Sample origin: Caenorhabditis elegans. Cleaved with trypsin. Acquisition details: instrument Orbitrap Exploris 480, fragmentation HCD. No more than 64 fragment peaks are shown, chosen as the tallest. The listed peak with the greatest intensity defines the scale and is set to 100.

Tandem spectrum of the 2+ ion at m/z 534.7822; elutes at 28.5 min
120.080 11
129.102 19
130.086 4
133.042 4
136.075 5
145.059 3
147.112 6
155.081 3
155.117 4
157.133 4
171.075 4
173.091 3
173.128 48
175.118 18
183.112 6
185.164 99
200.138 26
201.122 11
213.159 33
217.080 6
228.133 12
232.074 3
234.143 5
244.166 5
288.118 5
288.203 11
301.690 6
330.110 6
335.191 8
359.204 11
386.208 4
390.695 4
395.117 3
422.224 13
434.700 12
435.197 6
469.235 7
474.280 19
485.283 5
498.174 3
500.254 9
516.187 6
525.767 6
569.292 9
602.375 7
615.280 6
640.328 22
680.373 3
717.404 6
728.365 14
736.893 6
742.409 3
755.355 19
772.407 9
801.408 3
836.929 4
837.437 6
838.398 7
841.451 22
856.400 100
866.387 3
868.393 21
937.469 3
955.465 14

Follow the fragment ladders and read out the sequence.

With m/z 534.7822 and charge 2+, the precursor has a neutral mass of 1067.550 Da.

From a start of water plus a proton (19.018), the y ions read from the C-terminal end:
y1 147.112: +128.094 = K
y2 234.143: +87.031 = S
y3 335.191: +101.048 = T
y4 422.224: +87.033 = S
y5 569.292: +147.068 = F
y6 640.328: +71.036 = A
y7 755.355: +115.027 = D
y8 856.400: +101.045 = T
y9 955.465: +99.065 = V
Between the last y ion and the whole peptide (MH+): 113.09 = L/I

Peptide match LVTDAFSTSK; calc. mass 1067.550 Da. The mass differences alone cannot distinguish L from I.

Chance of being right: 0.99
Fragment matches:
* 120.080 = immonium F
* 129.102 = y(1)-18
* 130.086 = y(1)-17
* 147.112 = y(1)
* 173.128 = int. VT-28
* 183.112 = int. VT-18
* 185.164 = a(2)
* 201.122 = int. VT
* 213.159 = b(2)
* 217.080 = int. TD
* 234.143 = y(2)
* 288.118 = int. TDA
* 335.191 = y(3)
* 422.224 = y(4)
* 469.235 = y(9)-18^2
* 569.292 = y(5)
* 640.328 = y(6)
* 755.355 = y(7)
* 838.398 = y(8)-18
* 856.400 = y(8)
* 937.469 = y(9)-18
* 955.465 = y(9)